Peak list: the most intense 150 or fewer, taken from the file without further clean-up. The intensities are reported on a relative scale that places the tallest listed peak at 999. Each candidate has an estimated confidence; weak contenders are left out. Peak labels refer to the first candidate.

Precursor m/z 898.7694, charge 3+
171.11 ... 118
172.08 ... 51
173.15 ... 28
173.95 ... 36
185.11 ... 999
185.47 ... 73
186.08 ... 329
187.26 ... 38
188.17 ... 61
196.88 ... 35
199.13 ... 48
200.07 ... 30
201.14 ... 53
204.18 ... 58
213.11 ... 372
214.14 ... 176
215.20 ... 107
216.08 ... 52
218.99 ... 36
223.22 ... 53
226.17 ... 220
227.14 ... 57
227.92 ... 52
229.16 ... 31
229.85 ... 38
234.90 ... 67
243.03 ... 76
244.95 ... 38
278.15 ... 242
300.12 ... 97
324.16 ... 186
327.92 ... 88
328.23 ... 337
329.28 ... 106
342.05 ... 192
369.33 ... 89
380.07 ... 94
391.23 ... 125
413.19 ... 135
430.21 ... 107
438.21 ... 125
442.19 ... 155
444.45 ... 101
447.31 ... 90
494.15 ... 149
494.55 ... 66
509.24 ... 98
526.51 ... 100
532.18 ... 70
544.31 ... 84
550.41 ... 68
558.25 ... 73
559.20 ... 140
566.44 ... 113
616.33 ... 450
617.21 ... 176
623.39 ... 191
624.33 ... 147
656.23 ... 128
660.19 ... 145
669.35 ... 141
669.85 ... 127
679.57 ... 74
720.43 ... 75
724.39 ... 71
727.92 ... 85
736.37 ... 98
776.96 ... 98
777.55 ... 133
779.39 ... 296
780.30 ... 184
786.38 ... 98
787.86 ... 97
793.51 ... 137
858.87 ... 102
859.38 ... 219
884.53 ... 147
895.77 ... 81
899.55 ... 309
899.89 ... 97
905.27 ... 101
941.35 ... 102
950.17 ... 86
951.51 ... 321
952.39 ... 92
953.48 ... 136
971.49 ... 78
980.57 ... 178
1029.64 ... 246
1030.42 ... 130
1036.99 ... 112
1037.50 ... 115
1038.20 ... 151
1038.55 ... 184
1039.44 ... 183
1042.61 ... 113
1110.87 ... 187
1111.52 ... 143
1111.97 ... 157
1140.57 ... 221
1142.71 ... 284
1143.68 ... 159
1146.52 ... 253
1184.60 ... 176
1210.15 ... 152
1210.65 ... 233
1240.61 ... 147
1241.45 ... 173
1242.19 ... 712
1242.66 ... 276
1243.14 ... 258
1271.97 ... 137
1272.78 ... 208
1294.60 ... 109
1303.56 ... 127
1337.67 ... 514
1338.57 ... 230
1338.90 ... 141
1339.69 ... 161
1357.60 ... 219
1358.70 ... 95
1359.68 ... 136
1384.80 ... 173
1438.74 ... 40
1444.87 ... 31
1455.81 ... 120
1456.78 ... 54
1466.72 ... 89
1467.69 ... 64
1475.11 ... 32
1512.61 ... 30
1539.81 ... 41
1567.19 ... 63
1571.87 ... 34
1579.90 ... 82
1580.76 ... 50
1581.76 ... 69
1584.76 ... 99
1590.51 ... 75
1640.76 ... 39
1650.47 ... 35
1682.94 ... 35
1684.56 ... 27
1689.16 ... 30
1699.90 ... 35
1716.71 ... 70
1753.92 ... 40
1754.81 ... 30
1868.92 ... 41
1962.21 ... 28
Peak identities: y2 +MK 278.15, y3 +I 391.23, y5 +PQ 616.33, y6 +Y 779.39, y8 +GD 951.51, y9 +S 1038.55, y11 +TT 1240.61, y12 +P 1337.67, y12^2+ 669.35, y13 +E 1466.72, y14 +L 1579.90, y15 +H 1716.71, y15^2+ 859.38, y17^2+ +GW 980.57, y18^2+ +L 1037.50, y21^2+ +DFM[Oxidation] 1241.45, b2 +VL 213.11, b3 +D 328.23, b9^2+ 558.25, b11 +LE 1357.60, b11^2+ 679.57, b12^2+ +P 727.92, y17-H2O^2+ 971.49, b10-H2O 1210.65, a2 185.11, y5 iso1 617.21, y6 iso1 780.30, y8 iso1 952.39, y12 iso1 1338.57, b11 iso1 1358.70, y13 iso1 1467.69, y14 iso1 1580.76
Putative IDs:
1. VLDFM[Oxidation]LGWHLEPTTSGDYPQIMK: secure, 99%
Mods: oxidation on M5; Elemental formula: C123H184N28O36S2; Precursor error: -0.2 ppm; Backbone bonds with an ion: 15 of 22; Measured neutral mass: 2693.286 Da

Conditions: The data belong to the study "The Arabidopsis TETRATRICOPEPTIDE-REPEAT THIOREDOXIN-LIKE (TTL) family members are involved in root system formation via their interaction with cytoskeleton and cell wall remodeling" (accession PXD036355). Sample source (organism): Arabidopsis thaliana. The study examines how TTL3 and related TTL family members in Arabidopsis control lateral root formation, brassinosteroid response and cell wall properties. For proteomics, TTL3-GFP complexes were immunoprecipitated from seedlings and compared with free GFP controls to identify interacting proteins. Conditions of this sample: material: seedlings (2-week-old); extract: anti-GFP immunoprecipitate. The proteins were cleaved with trypsin. What were the spectra measured on? Orbitrap Fusion. MS2 resolution: low (0.5 m/z tolerance).